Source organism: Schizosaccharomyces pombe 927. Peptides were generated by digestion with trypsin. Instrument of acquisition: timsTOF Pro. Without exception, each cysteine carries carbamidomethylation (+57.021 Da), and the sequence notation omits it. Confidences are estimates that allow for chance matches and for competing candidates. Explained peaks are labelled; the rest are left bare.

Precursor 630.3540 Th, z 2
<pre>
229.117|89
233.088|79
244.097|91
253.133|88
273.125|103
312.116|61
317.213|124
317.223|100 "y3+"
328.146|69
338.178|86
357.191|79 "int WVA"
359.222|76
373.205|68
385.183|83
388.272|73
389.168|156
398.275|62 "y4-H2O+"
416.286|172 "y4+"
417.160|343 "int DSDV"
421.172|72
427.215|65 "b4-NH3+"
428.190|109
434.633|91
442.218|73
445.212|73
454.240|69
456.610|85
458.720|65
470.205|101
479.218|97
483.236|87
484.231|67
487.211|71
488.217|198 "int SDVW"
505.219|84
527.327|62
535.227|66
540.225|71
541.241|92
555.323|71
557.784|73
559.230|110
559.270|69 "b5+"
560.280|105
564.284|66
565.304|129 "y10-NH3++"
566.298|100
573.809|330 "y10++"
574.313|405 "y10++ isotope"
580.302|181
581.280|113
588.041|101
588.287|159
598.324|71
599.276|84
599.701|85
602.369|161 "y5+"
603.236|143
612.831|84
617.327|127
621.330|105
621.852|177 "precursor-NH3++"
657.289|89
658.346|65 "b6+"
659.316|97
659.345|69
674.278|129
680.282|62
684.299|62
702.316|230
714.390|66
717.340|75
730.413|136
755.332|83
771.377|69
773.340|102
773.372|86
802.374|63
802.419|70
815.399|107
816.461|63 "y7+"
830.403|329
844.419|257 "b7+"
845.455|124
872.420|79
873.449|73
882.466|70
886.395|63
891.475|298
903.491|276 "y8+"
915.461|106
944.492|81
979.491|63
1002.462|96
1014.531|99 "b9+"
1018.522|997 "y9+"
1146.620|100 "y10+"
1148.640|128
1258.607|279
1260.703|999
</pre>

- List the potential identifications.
  LKDSDVWVAVK (confidence 99%)

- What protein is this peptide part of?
  ABC1 family protein MCP2 homolog (SPBC15C4.02, O60111), residues 199 to 209.

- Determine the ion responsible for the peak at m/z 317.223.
  The peak at m/z 317.223 is the ion y3+, which here means the last 3 residues (AVK), charge 1+.

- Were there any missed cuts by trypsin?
  1, located after K2.